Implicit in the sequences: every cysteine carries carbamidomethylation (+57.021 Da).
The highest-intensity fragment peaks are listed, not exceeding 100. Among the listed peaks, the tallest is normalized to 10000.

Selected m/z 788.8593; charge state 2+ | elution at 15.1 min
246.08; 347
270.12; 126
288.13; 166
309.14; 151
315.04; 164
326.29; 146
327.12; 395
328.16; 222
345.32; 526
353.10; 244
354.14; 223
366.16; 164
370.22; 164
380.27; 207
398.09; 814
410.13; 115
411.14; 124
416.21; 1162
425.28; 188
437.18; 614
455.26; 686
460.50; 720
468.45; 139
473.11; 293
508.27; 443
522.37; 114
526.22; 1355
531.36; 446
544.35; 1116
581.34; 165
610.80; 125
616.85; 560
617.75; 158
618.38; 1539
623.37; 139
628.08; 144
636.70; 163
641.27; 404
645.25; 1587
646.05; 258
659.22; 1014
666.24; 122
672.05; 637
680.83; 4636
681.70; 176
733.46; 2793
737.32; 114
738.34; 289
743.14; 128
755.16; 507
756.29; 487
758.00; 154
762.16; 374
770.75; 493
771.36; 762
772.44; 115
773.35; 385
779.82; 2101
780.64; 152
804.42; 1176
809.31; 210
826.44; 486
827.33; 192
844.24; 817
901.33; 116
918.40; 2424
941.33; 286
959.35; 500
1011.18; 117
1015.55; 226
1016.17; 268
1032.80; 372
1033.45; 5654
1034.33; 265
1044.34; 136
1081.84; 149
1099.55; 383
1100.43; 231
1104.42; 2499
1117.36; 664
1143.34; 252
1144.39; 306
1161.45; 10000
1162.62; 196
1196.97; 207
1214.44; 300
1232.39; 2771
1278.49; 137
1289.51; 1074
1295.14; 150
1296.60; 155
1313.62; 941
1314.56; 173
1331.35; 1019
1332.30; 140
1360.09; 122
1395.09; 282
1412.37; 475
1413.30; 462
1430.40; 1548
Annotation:
- 1161.45: y(12)
- 1033.45: y(10)
- 680.83: y(15)^2+
- 733.46: y(7)
- 1232.39: b(14) or y(13)
- 1104.42: y(11)
- 918.40: y(9)
- 779.82: precursor-H2O^2+
- 645.25: y(14)^2+
- 1430.40: b(16)
- 618.38: y(6)
- 526.22: b(7)-H2O
- 804.42: y(8)
- 416.21: b(5)
- 544.35: b(7)
- 1289.51: y(14)
- 1331.35: b(15)
- 659.22: b(8)
- 1313.62: b(15)-H2O
- 844.24: b(10)
- 398.09: b(5)-H2O
- 455.26: b(6)-H2O
- 1117.36: b(13)
- 755.16: b(9)-H2O
- 959.35: b(11)
- 826.44: b(10)-H2O
- 531.36: y(5)
- 641.27: b(8)-H2O
- 773.35: b(9)
- 1099.55: b(13)-H2O
- 246.08: y(2)
- 1144.39: y(12)-NH3
- 473.11: b(6)
- 738.34: y(16)^2+
- 941.33: b(11)-H2O
- 1034.33: y(10) isotope
- 1143.34: y(12)-H2O
- 1015.55: y(10)-H2O
- 1162.62: y(12) isotope
- 1332.30: b(15) isotope
Putative IDs:
#1 TDAGAGADNADSADVVK, probability 0.99
Formula: C62H101N19O29
Explained intensity: 79%
Neutral mass: 1575.704 Da

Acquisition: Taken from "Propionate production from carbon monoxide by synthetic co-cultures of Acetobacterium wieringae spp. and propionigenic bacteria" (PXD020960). Organisms in this study: Acetobacterium wieringae and Anaerotignum neopropionicum DSM 3847. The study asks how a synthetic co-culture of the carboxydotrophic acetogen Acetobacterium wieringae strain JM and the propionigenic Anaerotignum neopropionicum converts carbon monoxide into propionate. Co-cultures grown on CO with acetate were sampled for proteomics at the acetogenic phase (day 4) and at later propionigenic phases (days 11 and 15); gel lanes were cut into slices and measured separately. Sample details: strain: Acetobacterium wieringae strain JM + Anaerotignum neopropionicum DSM 3847; material: cell pellet; treatment: carbon monoxide with 20 mM acetate; medium: basal medium with 1 mM formate, 0.1 g/L yeast extract, 20 mM acetate, CO/N2/CO2 (50:30:20) headspace; time: day 15; extract: SDS lysate, in-gel trypsin digest; fraction: gel slice 2. Protease used: trypsin. The measurements used LTQ Orbitrap as the mass spectrometer and CID for fragmentation. Fragments were measured at unit resolution, so match them within 0.5 m/z.